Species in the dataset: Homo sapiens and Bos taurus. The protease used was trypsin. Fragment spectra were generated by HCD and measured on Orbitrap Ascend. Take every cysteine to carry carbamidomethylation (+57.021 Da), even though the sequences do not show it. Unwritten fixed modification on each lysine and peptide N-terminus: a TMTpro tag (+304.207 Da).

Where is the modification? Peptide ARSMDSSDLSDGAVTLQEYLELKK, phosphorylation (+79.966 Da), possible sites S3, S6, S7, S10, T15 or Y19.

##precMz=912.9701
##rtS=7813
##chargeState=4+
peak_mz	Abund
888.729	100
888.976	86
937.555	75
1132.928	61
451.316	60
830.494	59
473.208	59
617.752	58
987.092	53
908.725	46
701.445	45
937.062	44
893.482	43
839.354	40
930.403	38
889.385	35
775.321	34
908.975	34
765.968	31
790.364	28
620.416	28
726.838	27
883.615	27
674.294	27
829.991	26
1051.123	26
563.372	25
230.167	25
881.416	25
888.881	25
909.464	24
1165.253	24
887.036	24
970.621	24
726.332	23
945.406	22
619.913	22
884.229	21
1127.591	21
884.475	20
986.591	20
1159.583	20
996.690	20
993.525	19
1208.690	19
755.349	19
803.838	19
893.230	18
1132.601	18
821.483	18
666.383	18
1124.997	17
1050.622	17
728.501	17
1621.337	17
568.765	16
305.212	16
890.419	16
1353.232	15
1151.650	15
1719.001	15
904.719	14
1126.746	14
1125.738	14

Ion(s) b5(2+) at 473.208 and b5 at 945.406: match for S3, no match for S6. The assignment to S3 agrees with b5(2+) at 473.208 and b5 at 945.406, while the assignment to S7 does not. The modification must be on S3, not on S10, to fit b5(2+) at 473.208, b8(2+) at 617.752 and b9(2+) at 674.294. Answer: S3 (ARS(+79.97)MDSSDLSDGAVTLQEYLELKK).

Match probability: 0.95
Ions assigned: 305.21 -> whole tag; 451.32 -> y1; 473.21 -> b5(2+); 563.37 -> y4(2+); 568.77 -> b8-H3PO4(2+); 617.75 -> b8(2+); 619.91 -> y5(2+); 620.42 -> y5(2+) 13C; 674.29 -> b9(2+); 701.45 -> y6(2+); 726.33 -> b11-H3PO4(2+); 726.84 -> b11-H3PO4(2+) 13C; 765.97 -> y7(2+); 775.32 -> b11(2+); 790.36 -> b13-H3PO4(2+); 803.84 -> b12(2+); 821.48 -> y8-NH3(2+); 829.99 -> y8(2+); 839.35 -> b13(2+); 883.62 -> y2; 888.88 -> b14(2+); 889.39 -> b14(2+) 13C; 890.42 -> b15-H3PO4(2+); 908.73 -> precursor-NH3(4+); 908.98 -> precursor-NH3(4+) 13C; 930.40 -> b15-H2O(2+); 937.06 -> y10(2+); 945.41 -> b5; 986.59 -> y11(2+); 996.69 -> y3; 1050.62 -> y13(2+); 1051.12 -> y13(2+) 13C; 1125.74 -> y4; 1126.75 -> y4 13C; 1151.65 -> y15(2+)